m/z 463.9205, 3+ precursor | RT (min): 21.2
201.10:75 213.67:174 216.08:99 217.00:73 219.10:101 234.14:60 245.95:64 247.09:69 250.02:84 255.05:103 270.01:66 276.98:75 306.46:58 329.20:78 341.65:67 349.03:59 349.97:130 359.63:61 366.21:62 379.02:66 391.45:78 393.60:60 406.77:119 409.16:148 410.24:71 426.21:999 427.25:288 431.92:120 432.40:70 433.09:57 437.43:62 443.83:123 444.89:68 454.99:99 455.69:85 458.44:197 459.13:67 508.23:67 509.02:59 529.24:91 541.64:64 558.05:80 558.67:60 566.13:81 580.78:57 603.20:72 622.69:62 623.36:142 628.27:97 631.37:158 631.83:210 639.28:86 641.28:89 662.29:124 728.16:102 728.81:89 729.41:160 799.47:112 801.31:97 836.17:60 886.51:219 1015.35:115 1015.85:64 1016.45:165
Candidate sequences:
1) KFVESASSKPGPR | 0.99
Error: -1.1 ppm; Share of listed intensity explained: 41%; Bond coverage: 9 of 12; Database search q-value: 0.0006; Species: Arabidopsis thaliana; Residues whose order the peaks leave open: S8-K9, G11-R13
Matched peaks: y4 2+ = 213.67; y2-NH3 = 255.05; y3 = 329.20; y4-NH3 = 409.16; y4 = 426.21; y4 13C = 427.25; y9 2+ = 443.83; y10 2+ = 508.23; y11 2+ = 558.05; y12 2+ = 631.83; y6 = 641.28; b6 = 662.29; y8 = 799.47; y9 = 886.51; y10 = 1015.35

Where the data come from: The sample was taken from Arabidopsis thaliana. Protease: trypsin. These are HCD spectra acquired on Orbitrap Fusion. Expect fragment mass errors of up to 0.5 m/z.